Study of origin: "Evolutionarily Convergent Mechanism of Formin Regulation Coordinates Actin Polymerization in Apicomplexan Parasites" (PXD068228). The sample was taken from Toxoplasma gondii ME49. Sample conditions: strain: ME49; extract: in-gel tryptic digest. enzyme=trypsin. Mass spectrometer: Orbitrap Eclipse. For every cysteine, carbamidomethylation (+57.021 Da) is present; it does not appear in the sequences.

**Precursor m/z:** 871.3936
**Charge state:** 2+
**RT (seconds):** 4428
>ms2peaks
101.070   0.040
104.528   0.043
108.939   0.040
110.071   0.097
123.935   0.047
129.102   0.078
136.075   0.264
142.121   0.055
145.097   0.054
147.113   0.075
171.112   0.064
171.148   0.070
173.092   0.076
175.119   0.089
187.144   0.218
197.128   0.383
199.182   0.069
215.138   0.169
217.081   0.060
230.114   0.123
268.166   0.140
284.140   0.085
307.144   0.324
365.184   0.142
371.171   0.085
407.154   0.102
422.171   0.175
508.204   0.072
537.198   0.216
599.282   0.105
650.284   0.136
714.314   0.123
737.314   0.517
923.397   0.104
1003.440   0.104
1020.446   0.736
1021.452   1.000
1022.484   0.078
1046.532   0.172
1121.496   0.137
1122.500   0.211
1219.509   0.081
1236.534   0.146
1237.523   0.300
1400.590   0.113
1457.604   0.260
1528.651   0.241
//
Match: ITAGYDTPWSLDDCK
P(correct): 0.99
PTMs: only the fixed ones; Molecular formula: C76H112N18O27S; Theoretical neutral mass: 1740.7665 Da; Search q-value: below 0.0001; Protein: Cysteine repeat modular protein A (TGRH88_069420, A0A7J6K144); Position in protein: 2038-2052; Organism: Toxoplasma gondii; Order taken from the database: I1-T2, A3-Y5
Matched peaks: 147.11 [y(1)], 307.14 [y(2)], 422.17 [y(3)], 537.20 [y(4)], 650.28 [y(5)], 737.31 [y(6)], 923.40 [y(7)], 1020.45 [y(8)], 1121.50 [y(9)], 1236.53 [y(10)], 215.14 [b(2)], 129.10 [y(1)-H2O], 197.13 [b(2)-H2O], 268.17 [b(3)-H2O], 187.14 [a(2)], 145.10 [int TA-CO], 173.09 [int TA], 217.08 [int DT], 230.11 [int TAG], 284.14 [int PW], 371.17 [int PWS], 407.15 [int AGYD], 599.28 [int PWSLD], 714.31 [int PWSLDD], 136.08 [imm(Y)]